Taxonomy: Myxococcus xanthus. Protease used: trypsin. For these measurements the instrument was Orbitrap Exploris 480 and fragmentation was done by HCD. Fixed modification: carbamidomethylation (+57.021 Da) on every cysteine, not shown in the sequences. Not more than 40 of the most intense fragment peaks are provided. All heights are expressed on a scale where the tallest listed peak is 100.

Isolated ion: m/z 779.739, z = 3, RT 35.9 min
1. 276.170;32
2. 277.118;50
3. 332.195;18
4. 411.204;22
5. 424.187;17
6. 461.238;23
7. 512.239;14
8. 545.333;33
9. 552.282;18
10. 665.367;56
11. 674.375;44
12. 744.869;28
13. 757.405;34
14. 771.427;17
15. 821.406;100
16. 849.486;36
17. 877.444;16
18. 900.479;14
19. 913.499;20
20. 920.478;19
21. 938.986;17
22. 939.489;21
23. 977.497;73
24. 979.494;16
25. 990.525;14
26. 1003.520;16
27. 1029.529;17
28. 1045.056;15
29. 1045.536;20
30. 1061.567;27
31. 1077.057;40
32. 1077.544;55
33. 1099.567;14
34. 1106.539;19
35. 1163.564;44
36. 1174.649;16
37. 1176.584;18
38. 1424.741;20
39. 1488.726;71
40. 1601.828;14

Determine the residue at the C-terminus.
That is lysine (K).

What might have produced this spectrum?
AIFEFKLPDLGEGVM(+15.99)EGELVK
Reliability: high

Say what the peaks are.
| m/z | ion |
|---|---|
| 545.33 | y5 |
| 674.38 | y6 +E |
| 821.41 | y7 +M(+15.99) |
| 411.20 | y7^2 |
| 920.48 | y8 +V |
| 977.50 | y9 +G |
| 1106.54 | y10 +E |
| 1163.56 | y11 +G |
| 1488.73 | y14 +PDL |
| 744.87 | y14^2 |
| 1601.83 | y15 +L |
| 938.99 | y17^2 +FK |
| 1003.52 | y18^2 +E |
| 1077.06 | y19^2 +F |
| 332.20 | b3 +AIF |
| 461.24 | b4 +E |
| 849.49 | b7 +FKL |
| 1061.57 | b9 +PD |
| 1174.65 | b10 +L |
| 757.41 | y7-CH4SO |
| 913.50 | y9-CH4SO |
| 1099.57 | y11-CH4SO |
| 276.17 | internal-FK |
| 277.12 | internal-FE |
| 424.19 | internal-FEF |
| 512.24 | internal-PDLGE |
| 552.28 | internal-FEFK |
| 939.49 | y17^2+i |